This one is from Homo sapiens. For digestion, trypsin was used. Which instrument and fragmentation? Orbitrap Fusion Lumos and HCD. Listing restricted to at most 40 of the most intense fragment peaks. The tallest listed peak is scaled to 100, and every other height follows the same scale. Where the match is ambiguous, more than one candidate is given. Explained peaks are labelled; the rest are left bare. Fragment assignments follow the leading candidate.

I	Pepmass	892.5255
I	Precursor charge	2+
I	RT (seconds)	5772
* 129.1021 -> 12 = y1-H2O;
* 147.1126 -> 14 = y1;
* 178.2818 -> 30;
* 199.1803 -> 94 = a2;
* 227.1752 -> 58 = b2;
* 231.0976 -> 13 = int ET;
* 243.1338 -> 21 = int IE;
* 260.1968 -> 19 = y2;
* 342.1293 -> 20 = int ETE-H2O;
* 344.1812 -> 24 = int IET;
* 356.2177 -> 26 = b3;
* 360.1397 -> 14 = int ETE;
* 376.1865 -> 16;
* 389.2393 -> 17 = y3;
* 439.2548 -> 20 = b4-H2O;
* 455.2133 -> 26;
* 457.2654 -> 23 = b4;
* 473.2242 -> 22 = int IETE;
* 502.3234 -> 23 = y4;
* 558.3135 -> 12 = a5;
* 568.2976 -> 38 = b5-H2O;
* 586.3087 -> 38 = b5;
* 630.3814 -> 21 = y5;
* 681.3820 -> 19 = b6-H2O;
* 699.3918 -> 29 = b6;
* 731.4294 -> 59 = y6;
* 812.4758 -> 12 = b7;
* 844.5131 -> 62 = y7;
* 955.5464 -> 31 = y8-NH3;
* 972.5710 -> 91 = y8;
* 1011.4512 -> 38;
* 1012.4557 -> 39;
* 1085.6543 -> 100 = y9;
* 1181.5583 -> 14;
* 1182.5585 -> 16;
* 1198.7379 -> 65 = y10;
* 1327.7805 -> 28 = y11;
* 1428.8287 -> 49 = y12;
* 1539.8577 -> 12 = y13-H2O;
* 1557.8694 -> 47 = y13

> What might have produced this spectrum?
LIETELLQLTQLELK (prob. 99%)

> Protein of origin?
E3 ubiquitin-protein ligase LRSAM1 (LRSAM1, Q6UWE0), residues 477 to 491.

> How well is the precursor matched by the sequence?
Error +1.2 ppm vs. calculated m/z 892.5244.

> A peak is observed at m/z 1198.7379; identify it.
Peak at m/z 1198.7379, assigned y10: the last 10 residues (LLQLTQLELK), charge 1+.

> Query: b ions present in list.
b2, b3, b4, b5, b6 and b7.